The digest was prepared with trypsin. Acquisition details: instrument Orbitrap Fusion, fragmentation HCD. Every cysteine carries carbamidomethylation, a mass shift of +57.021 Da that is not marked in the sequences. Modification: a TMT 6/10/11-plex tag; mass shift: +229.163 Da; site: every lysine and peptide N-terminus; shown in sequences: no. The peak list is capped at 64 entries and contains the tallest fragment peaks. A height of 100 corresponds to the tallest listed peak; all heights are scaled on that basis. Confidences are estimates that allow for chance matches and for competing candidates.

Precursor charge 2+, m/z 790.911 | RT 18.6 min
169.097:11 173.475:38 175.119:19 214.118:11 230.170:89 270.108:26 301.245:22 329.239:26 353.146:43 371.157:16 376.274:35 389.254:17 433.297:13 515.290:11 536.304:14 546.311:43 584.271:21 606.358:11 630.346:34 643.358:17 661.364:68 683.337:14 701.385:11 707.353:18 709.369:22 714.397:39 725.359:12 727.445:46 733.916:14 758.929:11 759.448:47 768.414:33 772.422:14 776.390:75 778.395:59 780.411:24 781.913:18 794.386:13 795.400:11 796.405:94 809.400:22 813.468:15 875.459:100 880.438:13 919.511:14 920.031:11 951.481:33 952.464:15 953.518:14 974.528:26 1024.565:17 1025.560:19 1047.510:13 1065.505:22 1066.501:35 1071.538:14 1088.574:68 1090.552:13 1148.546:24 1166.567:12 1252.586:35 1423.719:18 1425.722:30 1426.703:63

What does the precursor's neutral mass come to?
Evaluating 2 × (m/z − 1.00728) gives 1579.807 Da.

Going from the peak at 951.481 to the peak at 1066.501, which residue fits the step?
The gap equals 115.020 and corresponds to aspartate (D), which has a residue mass of 115.027.

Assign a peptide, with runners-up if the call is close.
VWDAASGECK (very strong)

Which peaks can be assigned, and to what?
376.274: y1
536.304: y2
809.400: y5
880.438: y6
951.481: y7
1066.501: y8
1252.586: y9
329.239: b1
630.346: b3
701.385: b4
772.422: b5
301.245: a1
781.913: prec-18^2
230.170: whole tag

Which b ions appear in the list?
b1, b3, b4 and b5.

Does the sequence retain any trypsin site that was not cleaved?
No, none.

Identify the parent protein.
Uncharacterized protein (CHLRE_08g364000v5, A0A2K3DGQ3), residues 1454 to 1463.

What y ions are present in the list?
y1, y2, y5, y6, y7, y8 and y9.